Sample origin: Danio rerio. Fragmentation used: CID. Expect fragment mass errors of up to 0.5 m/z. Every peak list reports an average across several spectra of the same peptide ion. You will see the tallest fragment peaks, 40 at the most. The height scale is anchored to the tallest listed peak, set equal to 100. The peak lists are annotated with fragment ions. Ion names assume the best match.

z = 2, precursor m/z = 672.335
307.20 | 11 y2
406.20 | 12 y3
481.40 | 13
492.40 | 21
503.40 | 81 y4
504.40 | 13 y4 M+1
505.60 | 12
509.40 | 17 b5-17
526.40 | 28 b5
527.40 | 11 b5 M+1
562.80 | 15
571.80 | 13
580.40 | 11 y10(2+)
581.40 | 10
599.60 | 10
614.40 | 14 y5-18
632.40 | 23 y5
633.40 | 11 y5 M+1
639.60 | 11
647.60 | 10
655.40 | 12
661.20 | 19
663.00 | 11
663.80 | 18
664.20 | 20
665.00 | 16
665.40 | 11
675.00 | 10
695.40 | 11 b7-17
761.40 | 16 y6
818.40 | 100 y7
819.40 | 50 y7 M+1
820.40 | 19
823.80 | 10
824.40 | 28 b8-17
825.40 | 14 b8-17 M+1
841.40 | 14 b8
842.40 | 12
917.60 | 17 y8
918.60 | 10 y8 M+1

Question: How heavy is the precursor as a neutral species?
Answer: 1342.655 Da, where the mass equals 2 times (m/z − 1.00728).

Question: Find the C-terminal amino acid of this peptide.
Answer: That is lysine (K).

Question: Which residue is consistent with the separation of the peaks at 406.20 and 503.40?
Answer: The difference is 97.20, which corresponds to proline (P), residue mass 97.05.

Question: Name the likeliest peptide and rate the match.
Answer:
- ALNQVGEEPVC[Carbamidomethyl]K | 0.99

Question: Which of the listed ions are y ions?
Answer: y2, y3, y4, y5, y6, y7, y8 and y10.